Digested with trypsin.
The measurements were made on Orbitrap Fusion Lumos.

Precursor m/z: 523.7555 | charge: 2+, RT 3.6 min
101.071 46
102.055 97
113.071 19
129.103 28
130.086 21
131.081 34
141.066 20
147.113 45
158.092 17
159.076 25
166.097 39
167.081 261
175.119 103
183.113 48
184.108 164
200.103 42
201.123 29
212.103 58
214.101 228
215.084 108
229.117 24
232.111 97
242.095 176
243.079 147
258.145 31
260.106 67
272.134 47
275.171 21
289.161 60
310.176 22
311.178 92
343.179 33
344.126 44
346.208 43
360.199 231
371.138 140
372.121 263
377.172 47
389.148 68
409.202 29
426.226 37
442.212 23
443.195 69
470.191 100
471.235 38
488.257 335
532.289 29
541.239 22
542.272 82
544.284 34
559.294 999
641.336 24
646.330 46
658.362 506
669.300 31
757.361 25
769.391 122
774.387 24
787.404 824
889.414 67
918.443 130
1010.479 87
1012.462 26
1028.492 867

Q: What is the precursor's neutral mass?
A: By the relation M = (m/z − 1.00728) × 2, M is 1045.496 Da.

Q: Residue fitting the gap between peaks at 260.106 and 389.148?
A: A difference of 129.042 is observed; it matches glutamate (E), residue mass 129.043.

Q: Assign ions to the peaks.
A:
559.29  y5
787.40  y7
658.36  y6
488.26  y4
372.12  b3-NH3
360.20  y3
242.10  b2-H2O
243.08  b2-NH3
371.14  b3-H2O
918.44  y8
769.39  y7-H2O
175.12  y1
232.11  a2
102.06  imm. E
542.27  y5-NH3
389.15  b3
260.11  b2
289.16  y2
272.13  y2-NH3
101.07  a1
200.10  AQ internal
471.24  y4-NH3
669.30  b6-H2O
201.12  EV-CO internal
229.12  EV internal
641.34  y6-NH3
541.24  b5-H2O
158.09  y1-NH3

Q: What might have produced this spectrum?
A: QMEVAQANR
Confidence in the match: almost certain

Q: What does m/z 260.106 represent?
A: The peak at m/z 260.106 is assigned to b2, which represents the first 2 residues (QM), charge 1+.